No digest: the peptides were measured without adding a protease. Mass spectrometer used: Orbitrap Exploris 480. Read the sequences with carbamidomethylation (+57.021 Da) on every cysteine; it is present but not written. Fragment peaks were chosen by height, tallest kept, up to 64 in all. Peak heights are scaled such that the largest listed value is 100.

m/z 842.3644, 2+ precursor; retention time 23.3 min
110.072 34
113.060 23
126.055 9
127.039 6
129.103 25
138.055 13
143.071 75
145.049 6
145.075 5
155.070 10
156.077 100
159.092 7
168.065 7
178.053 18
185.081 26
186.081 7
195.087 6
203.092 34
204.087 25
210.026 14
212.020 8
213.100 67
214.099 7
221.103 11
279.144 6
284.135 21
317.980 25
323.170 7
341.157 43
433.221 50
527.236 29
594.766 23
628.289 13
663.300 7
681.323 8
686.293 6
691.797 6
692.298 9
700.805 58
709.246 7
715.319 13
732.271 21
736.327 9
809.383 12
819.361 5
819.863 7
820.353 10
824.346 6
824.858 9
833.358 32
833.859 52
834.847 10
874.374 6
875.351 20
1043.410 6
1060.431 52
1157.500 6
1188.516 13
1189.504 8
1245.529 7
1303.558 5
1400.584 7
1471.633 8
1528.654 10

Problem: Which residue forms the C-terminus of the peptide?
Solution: Histidine [H].

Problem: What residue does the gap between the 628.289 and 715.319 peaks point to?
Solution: The residue matching the gap of 87.030 is serine (S), residue mass 87.032.

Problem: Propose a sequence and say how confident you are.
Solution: [Gln->pyro-Glu]-QTAPDKGQCSTWGAGH
Probability correct: 0.99

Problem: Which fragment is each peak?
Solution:
y1 156.077
y2 213.100
b13++ 700.805
y10 1060.431
precursor-NH3++ 833.859
y4 341.157
imm. H 110.072
precursor-H2O++ 833.358
y5 527.236
y11++ 594.766
y3 284.135
y8 875.351
y6 628.289
y11 1188.516
y7 715.319
b8 809.383
b15 1528.654
b14++ 736.327
b13-NH3++ 692.298
b7 681.323
b14 1471.633
b13 1400.584
imm. W 159.092
b7-H2O 663.300
b11 1157.500
y2-H2O 195.087
b13-H2O++ 691.797
internal PDKGQC 686.293
y10-NH3 1043.410
y12 1303.558

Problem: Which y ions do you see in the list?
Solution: y1, y2, y3, y4, y5, y6, y7, y8, y10, y11 and y12.

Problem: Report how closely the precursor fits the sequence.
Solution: The calculated m/z is 842.3626, so the error is +2.1 ppm.